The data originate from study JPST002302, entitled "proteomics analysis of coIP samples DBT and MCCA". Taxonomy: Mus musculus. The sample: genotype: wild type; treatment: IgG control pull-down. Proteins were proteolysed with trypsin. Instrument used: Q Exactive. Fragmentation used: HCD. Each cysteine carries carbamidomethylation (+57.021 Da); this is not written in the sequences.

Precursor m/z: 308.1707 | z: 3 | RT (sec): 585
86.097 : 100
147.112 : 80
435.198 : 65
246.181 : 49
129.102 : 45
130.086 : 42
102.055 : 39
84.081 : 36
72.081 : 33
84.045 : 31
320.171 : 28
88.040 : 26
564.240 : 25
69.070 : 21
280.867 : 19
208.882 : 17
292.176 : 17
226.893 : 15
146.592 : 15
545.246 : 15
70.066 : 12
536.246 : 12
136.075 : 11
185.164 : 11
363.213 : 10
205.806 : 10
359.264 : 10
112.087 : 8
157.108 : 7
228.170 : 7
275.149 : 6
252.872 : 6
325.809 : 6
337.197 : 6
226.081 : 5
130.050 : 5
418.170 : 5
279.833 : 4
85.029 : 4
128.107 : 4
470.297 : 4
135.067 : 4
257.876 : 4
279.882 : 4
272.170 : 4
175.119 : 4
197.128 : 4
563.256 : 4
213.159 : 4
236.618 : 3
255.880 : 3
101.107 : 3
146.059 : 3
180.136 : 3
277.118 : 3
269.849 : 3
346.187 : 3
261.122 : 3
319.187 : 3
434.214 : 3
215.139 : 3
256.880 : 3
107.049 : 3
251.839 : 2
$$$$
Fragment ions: 86.097: immonium L/I | 147.112: y(1) | 435.198: b(3) | 246.181: y(2) | 129.102: y(1)-H2O | 130.086: y(1)-NH3 | 102.055: immonium E | 84.081: immonium K-NH3 | 72.081: immonium V | 84.045: immonium E-H2O | 320.171: b(2) | 88.040: immonium D | 564.240: b(4) | 292.176: a(2) | 536.246: a(4) | 136.075: immonium Y | 185.164: internal IV-CO | 359.264: y(3) | 112.087: immonium R-NH3 | 228.170: y(2)-H2O | 418.170: b(3)-NH3 | 470.297: y(4)-H2O | 213.159: internal IV | 101.107: immonium K | 180.136: y(3)++
First choice: RYDEIVK (confident)
PTMs: none
Molecular formula: C41H67N11O13
Theoretical neutral mass: 921.4920 Da
Error: -1.9 ppm
Explained intensity: 73%
Bond coverage: 5 of 6
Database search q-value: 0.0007
From protein: Elongation factor 1-alpha 2 (Eef1a2, P62631)
Protein's organism: Mus musculus
Measured neutral mass: 921.490 Da
Order not fixed by the main ion series: R1-Y2